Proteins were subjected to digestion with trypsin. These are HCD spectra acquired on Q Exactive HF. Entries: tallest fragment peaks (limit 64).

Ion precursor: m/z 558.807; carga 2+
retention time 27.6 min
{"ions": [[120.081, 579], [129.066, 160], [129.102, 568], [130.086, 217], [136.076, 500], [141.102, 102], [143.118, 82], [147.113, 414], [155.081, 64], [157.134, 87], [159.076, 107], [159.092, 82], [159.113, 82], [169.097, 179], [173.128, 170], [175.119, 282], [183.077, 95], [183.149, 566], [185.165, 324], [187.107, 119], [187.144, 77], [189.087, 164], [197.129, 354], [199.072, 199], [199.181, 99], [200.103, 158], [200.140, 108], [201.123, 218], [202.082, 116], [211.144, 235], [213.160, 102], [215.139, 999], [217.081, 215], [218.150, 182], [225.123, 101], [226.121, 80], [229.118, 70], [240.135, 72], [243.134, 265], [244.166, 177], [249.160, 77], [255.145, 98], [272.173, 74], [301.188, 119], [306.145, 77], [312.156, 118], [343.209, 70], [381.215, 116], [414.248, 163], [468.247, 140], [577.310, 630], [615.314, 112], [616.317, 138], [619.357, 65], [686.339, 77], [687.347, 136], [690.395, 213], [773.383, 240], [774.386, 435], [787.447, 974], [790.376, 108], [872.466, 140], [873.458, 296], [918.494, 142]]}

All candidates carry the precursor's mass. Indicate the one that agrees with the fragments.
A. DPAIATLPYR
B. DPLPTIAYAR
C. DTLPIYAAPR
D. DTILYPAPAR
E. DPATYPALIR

Which one? C, DTLPIYAAPR.

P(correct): 99%
Fragment ions: 175.119 (y1), 272.173 (y2), 343.209 (y3), 414.248 (y4), 577.310 (y5), 690.395 (y6), 787.447 (y7), 217.081 (b2), 255.145 (y2-NH3), 199.072 (b2-H2O), 312.156 (b3-H2O), 189.087 (a2), 240.135 (int(AAP)), 306.145 (int(YAA)), 136.076 (imm(Y))
Looks chimeric with: EIVSAFSYAK (2+, m/z 557.79): 147.113 (y1), 218.150 (y2), 243.134 (b2), 381.215 (y3), 468.247 (y4), 615.314 (y5), 773.383 (y7)